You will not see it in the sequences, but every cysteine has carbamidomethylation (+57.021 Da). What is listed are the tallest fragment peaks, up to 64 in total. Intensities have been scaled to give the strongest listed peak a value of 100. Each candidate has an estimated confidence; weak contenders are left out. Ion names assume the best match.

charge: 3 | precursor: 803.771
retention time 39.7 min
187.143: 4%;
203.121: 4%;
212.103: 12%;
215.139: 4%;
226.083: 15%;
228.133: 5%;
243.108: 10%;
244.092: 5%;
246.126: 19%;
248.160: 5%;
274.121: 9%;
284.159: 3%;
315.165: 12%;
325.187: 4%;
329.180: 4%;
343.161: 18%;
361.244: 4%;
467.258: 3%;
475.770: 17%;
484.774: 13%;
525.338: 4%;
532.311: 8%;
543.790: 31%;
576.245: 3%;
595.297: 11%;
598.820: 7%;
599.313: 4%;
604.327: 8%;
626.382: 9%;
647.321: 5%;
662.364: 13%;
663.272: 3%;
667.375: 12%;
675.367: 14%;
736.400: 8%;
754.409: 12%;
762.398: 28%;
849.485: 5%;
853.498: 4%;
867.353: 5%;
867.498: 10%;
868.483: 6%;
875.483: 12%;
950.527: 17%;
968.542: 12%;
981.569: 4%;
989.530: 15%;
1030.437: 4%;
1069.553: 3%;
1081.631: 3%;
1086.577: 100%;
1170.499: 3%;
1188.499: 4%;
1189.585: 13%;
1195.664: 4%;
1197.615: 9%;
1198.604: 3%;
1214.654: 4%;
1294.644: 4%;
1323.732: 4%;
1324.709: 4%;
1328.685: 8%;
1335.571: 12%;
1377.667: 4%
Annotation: {"y10": 1086.58, "y10++": 543.79, "y7": 762.40, "b3": 343.16, "b9-H2O++": 475.77, "b9-H2O": 950.53, "y9": 989.53, "b2-H2O": 226.08, "y6": 675.37, "b9++": 484.77, "b12++": 662.36, "y8": 875.48, "b6": 667.38, "b9": 968.54, "a3": 315.17, "PN internal": 212.10, "b7": 754.41, "b8": 867.50, "NQ internal": 243.11, "y11-NH3": 1197.62, "y5": 604.33, "y12": 1328.69, "b7-H2O": 736.40, "b10-H2O++": 532.31, "y11-H2O++": 598.82, "LN internal": 228.13, "y2": 248.16, "b8-H2O": 849.49, "b2": 244.09, "y11-NH3++": 599.31, "b12": 1323.73, "b11": 1195.66, "IT internal": 215.14, "b6-H2O++": 325.19, "IT-CO internal": 187.14, "y6-H2O++": 329.18, "y11": 1214.65, "y3": 361.24, "y10-NH3": 1069.55, "b10": 1081.63, "PVS internal": 284.16}
Candidate sequences:
1. [Acetyl]-SNVKPVSITLNQPNLSAQDLTK (99%)
Mods: acetylation on the N-terminus
Theoretical neutral mass: 2408.2911 Da
Backbone bonds with an ion: 16 of 21
Protein: protein-synthesizing GTPase (NEZAVI_LOCUS170, A0A9P0GYX7)
Location: 2-23
Measured neutral mass: 2408.291 Da
Residues whose order the peaks leave open: S1-N2, K4-V6, Q18-D19, T21-K22

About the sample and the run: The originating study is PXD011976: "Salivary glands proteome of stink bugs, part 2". The analysed material came from Nezara viridula. Sample conditions: material: salivary glands; sex and stage: mature female; extract: soluble protein extract, trypsin digest. The digesting enzyme was trypsin. Acquisition was done on Q Exactive Plus.